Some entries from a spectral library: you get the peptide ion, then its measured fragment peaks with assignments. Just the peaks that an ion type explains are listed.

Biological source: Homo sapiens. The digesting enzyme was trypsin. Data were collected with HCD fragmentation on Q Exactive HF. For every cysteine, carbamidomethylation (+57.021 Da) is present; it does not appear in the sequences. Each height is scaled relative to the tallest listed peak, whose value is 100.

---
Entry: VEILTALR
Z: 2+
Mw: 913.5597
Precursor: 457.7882
x: [175.119, 201.123, 211.108, 229.118, 342.204, 359.238, 460.288, 573.372, 686.456, 815.498]
int: [25, 77, 31, 80, 14, 10, 59, 67, 100, 26]
label: ["y(1)", "a(2)", "b(2)-H2O", "b(2)", "b(3)", "y(3)", "y(4)", "y(5)", "y(6)", "y(7)"]
Match confidence: 99%

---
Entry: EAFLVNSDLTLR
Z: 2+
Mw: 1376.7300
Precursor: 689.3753
x: [120.081, 175.119, 201.088, 330.144, 348.157, 704.392, 818.437, 917.503, 1030.589]
int: [100, 60, 28, 13, 26, 20, 69, 56, 22]
label: ["Imm-F", "y(1)", "b(2)", "b(3)-H2O", "b(3)", "y(6)", "y(7)", "y(8)", "y(9)"]
Match confidence: 99%

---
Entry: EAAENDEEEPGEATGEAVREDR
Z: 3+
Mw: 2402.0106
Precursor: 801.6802
x: [155.082, 173.092, 175.119, 183.076, 201.087, 244.093, 254.113, 272.123, 290.145, 315.130, 355.162, 359.120, 383.158, 401.166, 430.157, 516.759, 552.278, 613.211, 645.307, 684.827, 685.331, 693.834, 749.351, 758.354, 813.872, 822.878, 878.392, 887.397, 935.909, 936.395, 944.913, 993.421, 1001.934, 1057.446, 1066.451, 1101.970]
int: [6, 14, 12, 7, 29, 4, 8, 9, 7, 5, 4, 4, 3, 4, 3, 4, 8, 4, 5, 4, 6, 100, 8, 33, 8, 39, 11, 36, 3, 3, 31, 10, 42, 7, 15, 11]
label: ["int(PG)", "a(2)", "y(1)", "b(2)-H2O", "b(2)", "int(EN)", "b(3)-H2O", "b(3)", "y(2)", "int(AEN)", "int(PGEA)", "int(END)", "b(4)-H2O", "b(4)", "int(AEND)", "y(9)²⁺", "y(10)²⁺", "b(6)-NH3", "y(12)²⁺", "y(13)-H2O²⁺", "y(13)-H2O²⁺ isotope", "y(13)²⁺", "y(14)-H2O²⁺", "y(14)²⁺", "y(15)-H2O²⁺", "y(15)²⁺", "y(16)-H2O²⁺", "y(16)²⁺", "y(17)-H2O²⁺", "y(17)-NH3²⁺", "y(17)²⁺", "y(18)-NH3²⁺", "y(18)²⁺", "b(20)²⁺", "y(19)²⁺", "y(20)²⁺"]
Match confidence: 99%